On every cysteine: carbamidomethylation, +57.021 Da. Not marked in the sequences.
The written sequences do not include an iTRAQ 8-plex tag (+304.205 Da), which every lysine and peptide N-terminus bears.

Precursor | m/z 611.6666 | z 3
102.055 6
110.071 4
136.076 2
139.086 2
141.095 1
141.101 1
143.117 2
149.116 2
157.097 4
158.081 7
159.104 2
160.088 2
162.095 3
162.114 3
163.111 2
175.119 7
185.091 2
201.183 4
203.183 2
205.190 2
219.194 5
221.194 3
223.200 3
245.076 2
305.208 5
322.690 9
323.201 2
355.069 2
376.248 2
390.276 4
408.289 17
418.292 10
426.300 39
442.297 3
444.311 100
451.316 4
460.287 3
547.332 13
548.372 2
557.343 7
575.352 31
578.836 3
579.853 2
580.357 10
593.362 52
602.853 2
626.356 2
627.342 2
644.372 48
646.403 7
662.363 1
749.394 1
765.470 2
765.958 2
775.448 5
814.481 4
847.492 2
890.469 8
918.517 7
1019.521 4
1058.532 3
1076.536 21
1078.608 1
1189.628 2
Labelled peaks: immonium E 102.055, y1 175.119, y6++ 322.690, b1 418.292, y4 460.287, b2 547.332, y6-H2O 626.356, y6-NH3 627.342, y6 644.372, b3 646.403, b4 775.448, y8 814.481, b5 890.469, b6 1019.521, y10 1058.532, b7 1076.536, b8 1189.628
Match: LEVEDEGIPSTALR (near certain, 99%)
Modifications: only the fixed ones
Theoretical neutral mass: 1831.9834 Da
Explained intensity: 29%
Backbone bonds with an ion: 10 of 13
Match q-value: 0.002
Protein match: Cyclin-dependent kinase 2 homolog (CDKA2, B7GDW6)
Residues: 41-54
Species: Phaeodactylum tricornutum
Stretches of unproven order: P9-S10, T11-L13

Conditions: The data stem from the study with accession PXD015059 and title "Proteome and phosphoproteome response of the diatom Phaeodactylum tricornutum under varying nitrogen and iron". The biological source of the sample is Phaeodactylum tricornutum. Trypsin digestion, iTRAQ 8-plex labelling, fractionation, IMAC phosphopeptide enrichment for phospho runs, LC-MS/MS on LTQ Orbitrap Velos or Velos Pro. Conditions of this sample: material: cells. The enzyme used for digestion was trypsin. Note that the instrument was LTQ Orbitrap Velos.